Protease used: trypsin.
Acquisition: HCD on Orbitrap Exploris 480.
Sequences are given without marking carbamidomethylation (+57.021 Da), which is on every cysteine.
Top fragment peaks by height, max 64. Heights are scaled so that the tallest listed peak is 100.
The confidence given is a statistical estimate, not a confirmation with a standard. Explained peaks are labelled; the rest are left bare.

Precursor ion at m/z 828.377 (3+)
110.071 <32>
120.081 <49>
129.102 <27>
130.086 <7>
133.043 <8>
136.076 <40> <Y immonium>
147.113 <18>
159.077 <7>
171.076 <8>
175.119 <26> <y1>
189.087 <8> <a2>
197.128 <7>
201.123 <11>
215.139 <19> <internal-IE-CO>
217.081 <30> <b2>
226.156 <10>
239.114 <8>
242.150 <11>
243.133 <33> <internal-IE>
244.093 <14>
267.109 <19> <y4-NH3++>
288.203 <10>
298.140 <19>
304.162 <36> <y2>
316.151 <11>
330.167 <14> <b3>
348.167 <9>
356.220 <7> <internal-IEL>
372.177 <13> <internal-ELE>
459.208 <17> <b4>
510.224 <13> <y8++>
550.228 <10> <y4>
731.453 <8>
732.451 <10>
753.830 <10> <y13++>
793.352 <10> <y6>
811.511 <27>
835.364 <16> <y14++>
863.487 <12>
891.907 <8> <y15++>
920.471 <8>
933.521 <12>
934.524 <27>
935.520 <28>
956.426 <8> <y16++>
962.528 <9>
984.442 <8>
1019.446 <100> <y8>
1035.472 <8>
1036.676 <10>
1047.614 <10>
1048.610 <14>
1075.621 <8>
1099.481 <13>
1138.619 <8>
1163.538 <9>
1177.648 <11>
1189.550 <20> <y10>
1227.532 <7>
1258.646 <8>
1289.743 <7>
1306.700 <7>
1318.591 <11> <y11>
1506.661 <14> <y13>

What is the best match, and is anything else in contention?
1) TDIELEIYGMEGIPEKDMDER (confidence 90%)